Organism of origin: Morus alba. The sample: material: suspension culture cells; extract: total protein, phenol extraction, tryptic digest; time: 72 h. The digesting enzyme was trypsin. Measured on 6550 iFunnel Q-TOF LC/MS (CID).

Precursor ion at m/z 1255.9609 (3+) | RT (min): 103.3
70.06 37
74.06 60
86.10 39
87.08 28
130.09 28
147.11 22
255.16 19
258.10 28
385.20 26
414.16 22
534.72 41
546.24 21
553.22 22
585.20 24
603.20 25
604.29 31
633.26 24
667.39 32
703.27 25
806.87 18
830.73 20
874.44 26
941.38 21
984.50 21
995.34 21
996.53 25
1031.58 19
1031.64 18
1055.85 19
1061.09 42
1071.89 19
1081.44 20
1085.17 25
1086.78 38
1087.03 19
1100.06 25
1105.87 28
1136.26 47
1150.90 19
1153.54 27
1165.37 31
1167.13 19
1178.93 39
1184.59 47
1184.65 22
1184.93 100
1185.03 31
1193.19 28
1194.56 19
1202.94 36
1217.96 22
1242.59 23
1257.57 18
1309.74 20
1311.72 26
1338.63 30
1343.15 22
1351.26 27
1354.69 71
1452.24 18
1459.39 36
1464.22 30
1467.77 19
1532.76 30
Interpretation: DVPC[Carbamidomethyl]ETDQLSHVYTFILRPDATYTILIDNVEK [low, 60%]
Neutral mass: 3764.861 Da
Interpreted peaks:
70.06 37 imm(P)
74.06 60 y1++
86.10 39 imm(L/I)
87.08 28 ?
130.09 28 y1-NH3
147.11 22 ?
255.16 19 ?
258.10 28 ?
385.20 26 ?
414.16 22 ?
534.72 41 ?
546.24 21 ?
553.22 22 ?
585.20 24 ?
603.20 25 ?
604.29 31 y5
633.26 24 b11-NH3++
667.39 32 ?
703.27 25 ?
806.87 18 ?
830.73 20 ?
874.44 26 ?
941.38 21 ?
984.50 21 ?
995.34 21 ?
996.53 25 ?
1031.58 19 ?
1031.64 18 ?
1055.85 19 ?
1061.09 42 y18++
1071.89 19 ?
1081.44 20 ?
1085.17 25 ?
1086.78 38 ?
1087.03 19 ?
1100.06 25 ?
1105.87 28 ?
1136.26 47 ?
1150.90 19 ?
1153.54 27 ?
1165.37 31 ?
1167.13 19 ?
1178.93 39 ?
1184.59 47 ?
1184.65 22 ?
1184.93 100 ?
1185.03 31 ?
1193.19 28 ?
1194.56 19 ?
1202.94 36 ?
1217.96 22 ?
1242.59 23 ?
1257.57 18 ?
1309.74 20 ?
1311.72 26 ?
1338.63 30 ?
1343.15 22 ?
1351.26 27 ?
1354.69 71 y23++
1452.24 18 ?
1459.39 36 ?
1464.22 30 ?
1467.77 19 ?
1532.76 30 ?